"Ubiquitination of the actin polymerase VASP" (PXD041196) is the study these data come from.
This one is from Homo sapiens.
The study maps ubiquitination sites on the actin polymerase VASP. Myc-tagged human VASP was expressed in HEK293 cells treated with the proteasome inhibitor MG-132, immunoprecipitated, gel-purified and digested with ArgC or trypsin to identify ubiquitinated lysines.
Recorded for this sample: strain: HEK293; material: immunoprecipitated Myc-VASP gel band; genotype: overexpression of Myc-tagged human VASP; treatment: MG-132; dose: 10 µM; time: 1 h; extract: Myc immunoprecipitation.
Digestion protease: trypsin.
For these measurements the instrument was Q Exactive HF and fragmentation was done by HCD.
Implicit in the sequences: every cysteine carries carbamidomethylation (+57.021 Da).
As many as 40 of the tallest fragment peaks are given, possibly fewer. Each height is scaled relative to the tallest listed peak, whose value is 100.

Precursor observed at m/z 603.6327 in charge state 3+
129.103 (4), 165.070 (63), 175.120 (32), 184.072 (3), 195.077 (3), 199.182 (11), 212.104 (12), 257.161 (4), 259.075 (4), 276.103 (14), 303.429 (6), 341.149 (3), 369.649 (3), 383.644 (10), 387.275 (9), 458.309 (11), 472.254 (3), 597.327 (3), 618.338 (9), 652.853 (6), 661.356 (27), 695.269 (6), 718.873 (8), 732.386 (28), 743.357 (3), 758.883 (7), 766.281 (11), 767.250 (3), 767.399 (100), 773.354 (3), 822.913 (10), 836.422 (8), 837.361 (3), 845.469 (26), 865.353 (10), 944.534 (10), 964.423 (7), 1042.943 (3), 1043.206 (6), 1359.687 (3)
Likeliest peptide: no peptide assigned
Measured neutral mass: 1807.876 Da